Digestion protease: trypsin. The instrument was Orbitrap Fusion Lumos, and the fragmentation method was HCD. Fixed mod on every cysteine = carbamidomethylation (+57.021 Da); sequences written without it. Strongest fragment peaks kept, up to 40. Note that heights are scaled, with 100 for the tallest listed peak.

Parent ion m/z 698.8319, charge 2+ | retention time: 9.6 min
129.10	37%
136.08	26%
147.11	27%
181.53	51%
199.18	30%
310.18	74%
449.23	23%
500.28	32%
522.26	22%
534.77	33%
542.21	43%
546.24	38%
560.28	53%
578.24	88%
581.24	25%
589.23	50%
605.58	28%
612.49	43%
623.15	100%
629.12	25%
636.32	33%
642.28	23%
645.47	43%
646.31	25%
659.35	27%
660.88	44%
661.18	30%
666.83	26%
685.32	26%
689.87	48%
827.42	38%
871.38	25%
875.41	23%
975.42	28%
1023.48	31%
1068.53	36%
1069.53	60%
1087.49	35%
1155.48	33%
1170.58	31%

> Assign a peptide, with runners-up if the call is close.
LKHM[+15.9949]ADYPDYK
Assignment confidence: 99%

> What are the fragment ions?
129.10,y1-H2O
136.08,imm(Y)
147.11,y1
310.18,y2
522.26,y4
546.24,y9-CH4SO(2+)
578.24,y9(2+)
642.28,y10(2+)
666.83,p-CH4SO(2+)
685.32,y5
871.38,y7
875.41,b7
1023.48,b9-CH4SO
1087.49,b9
1155.48,y9

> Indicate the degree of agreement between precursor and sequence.
Calc. m/z 698.8319, error 0.0 ppm.

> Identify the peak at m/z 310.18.
m/z 310.18 = y2; the last 2 residues (YK), charge 1+.

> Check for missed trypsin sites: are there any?
After K2; 1 in total.

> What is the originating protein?
Transcription factor SOX-11 (SOX11, P35716), residues 107 to 117; it is shared, with other genes numbering 2.